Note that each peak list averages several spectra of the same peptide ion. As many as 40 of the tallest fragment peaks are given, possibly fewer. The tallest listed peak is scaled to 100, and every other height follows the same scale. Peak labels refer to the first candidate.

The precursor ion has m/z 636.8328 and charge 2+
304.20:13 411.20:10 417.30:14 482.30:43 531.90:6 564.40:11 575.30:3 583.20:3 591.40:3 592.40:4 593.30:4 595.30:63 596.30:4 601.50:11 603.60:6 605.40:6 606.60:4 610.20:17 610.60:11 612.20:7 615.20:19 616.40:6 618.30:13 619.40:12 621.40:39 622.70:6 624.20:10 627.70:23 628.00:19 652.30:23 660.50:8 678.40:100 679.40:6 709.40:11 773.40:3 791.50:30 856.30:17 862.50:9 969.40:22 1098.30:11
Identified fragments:
ion	m/z
y2 +ER	304.20
y3 +L	417.30
y4 +F	564.40
y5 +G	621.40
y6 +G	678.40
y7 +L	791.50
y8 +A	862.50
y10^2+ +EA	531.90
b4	411.20
b5 +A	482.30
b6 +L	595.30
b7 +G	652.30
b8 +G	709.40
b10 +FL	969.40
y6-H2O	660.50
y7-H2O	773.40
precursor-H2O^2+	627.70
b6 iso1	596.30
y6 iso1	679.40
Rank 1: Q(pyro)VEAALGGFLER, very strong, 99%
Mods: cyclisation to pyroglutamate on Q1; Monoisotopic mass: 1271.6510 Da; Backbone bonds with an ion: 8 of 11; Residues whose order the peaks leave open: Q1-V2, E3-A4, E11-R12

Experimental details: The sample analysed here came from Schizosaccharomyces pombe. The method of fragmentation was CID. Fragment tolerance: 0.5 m/z.